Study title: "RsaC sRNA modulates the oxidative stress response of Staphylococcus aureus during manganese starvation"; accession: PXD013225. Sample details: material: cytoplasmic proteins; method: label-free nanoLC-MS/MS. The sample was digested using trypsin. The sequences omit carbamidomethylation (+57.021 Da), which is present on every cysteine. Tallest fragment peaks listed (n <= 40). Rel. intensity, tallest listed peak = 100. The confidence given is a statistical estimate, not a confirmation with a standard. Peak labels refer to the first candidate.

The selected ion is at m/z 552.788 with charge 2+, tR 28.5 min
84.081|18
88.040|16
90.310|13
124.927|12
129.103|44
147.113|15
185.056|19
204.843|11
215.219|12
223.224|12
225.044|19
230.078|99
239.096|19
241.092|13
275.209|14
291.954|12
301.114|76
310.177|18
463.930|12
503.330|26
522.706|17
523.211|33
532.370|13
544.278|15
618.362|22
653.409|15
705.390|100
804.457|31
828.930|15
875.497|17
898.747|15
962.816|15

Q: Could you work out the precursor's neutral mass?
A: First m/z − 1.00728, then × 2: 1103.561 Da.

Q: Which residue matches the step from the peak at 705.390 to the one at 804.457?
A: Here the gap is 99.067, a match for valine (V) with its residue mass of 99.068.

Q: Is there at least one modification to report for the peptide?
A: No modification to report.

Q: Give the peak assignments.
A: 705.390 y6+ | 230.078 b2+ | 301.114 b3+ | 804.457 y7+ | 503.330 y4+ | 618.362 y5+ | 84.081 immonium K-NH3 | 875.497 y8+ | 88.040 a1+ | 544.278 parent-NH3++

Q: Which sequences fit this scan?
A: DNAVSDKTVR
Chance of being right: 99%

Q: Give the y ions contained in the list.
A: y4, y5, y6, y7 and y8.